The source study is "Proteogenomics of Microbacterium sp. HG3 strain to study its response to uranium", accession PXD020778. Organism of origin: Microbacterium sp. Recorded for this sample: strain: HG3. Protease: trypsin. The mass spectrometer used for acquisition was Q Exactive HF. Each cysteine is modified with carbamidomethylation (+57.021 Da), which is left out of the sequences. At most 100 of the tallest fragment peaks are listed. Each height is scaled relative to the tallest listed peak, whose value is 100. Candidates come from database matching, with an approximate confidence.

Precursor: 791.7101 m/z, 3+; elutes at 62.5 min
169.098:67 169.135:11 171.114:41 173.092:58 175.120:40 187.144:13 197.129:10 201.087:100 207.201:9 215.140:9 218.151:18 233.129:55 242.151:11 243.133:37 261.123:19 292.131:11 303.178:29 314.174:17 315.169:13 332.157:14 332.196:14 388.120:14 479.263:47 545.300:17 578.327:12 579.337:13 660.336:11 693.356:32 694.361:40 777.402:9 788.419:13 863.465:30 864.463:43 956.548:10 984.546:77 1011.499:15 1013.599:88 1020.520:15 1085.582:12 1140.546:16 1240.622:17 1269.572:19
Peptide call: APYFDGM[Oxidation]TM[Oxidation]ELTPVKDIEGAR (confidence 90%)
Elemental formula: C103H161N25O35S2
Calculated monoisotopic mass: 2372.1028 Da
Share of listed intensity explained: 24%
Backbone bonds with an ion: 9 of 20
Labelled peaks: 175.120 [y1] | 303.178 [y3] | 545.300 [y5] | 660.336 [y6] | 788.419 [y7] | 984.546 [y9] | 1085.582 [y10] | 169.098 [b2] | 332.157 [b3]